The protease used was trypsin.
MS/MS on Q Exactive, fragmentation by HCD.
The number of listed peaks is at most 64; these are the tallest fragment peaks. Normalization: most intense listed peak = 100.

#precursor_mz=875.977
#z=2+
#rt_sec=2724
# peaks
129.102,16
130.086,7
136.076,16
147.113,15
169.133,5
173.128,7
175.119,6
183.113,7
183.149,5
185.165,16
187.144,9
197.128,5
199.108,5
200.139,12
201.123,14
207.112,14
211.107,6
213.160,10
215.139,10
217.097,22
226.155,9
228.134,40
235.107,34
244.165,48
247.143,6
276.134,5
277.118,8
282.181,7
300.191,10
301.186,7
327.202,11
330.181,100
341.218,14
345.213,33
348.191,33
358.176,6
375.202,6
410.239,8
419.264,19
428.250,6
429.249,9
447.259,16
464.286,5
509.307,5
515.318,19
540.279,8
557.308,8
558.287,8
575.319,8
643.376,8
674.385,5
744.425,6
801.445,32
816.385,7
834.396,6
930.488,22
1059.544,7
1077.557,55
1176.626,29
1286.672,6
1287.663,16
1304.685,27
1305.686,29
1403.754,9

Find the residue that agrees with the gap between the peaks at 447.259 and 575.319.
The step is 128.060; glutamine (Q) has residue mass 128.059 and matches it.

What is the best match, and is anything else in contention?
* FSLVQVFEGTQGLTPK: high

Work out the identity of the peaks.
y1+ at 147.11, y2+ at 244.17, y3+ at 345.21, y5+ at 515.32, y6+ at 643.38, y7+ at 744.43, y8+ at 801.45, y9+ at 930.49, y10+ at 1077.56, y11+ at 1176.63, y12+ at 1304.69, y13+ at 1403.75, b2+ at 235.11, b3+ at 348.19, b4+ at 447.26, b5+ at 575.32, b6+ at 674.39, y1-H2O+ at 129.10, y1-NH3+ at 130.09, y2-H2O+ at 226.16, y3-H2O+ at 327.20, y10-H2O+ at 1059.54, y12-H2O+ at 1286.67, y12-NH3+ at 1287.66, b2-H2O+ at 217.10, b3-H2O+ at 330.18, b4-H2O+ at 429.25, b5-H2O+ at 557.31, b5-NH3+ at 558.29, a2+ at 207.11, a4+ at 419.26, int(SL-CO) at 173.13, int(SL-H2O) at 183.11, int(LV-CO) at 185.17, int(LT-CO) at 187.14, int(LT-H2O) at 197.13, int(TP) at 199.11, int(VQ-CO) at 200.14, int(SL) at 201.12, int(LV) at 213.16, int(LT) at 215.14, int(VQ) at 228.13, int(VF) at 247.14, int(FE) at 277.12, int(SLV-H2O) at 282.18, int(SLV) at 300.19, int(LVQ) at 341.22, int(QVF) at 375.20, int(SLVQ) at 428.25, y12+ isotope at 1305.69

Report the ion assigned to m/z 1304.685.
For m/z 1304.685, the assignment is y12+: the last 12 residues (QVFEGTQGLTPK), charge 1+.

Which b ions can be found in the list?
b2, b3, b4, b5 and b6.

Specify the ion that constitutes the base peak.
The peak at m/z 330.181 is b3-H2O+: the first 3 residues (FSL), charge 1+ after loss of water.

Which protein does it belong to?
V-type ATP synthase beta chain (atpB, B5Y8B6, Coprothermobacter proteolyticus), residues 50 to 65.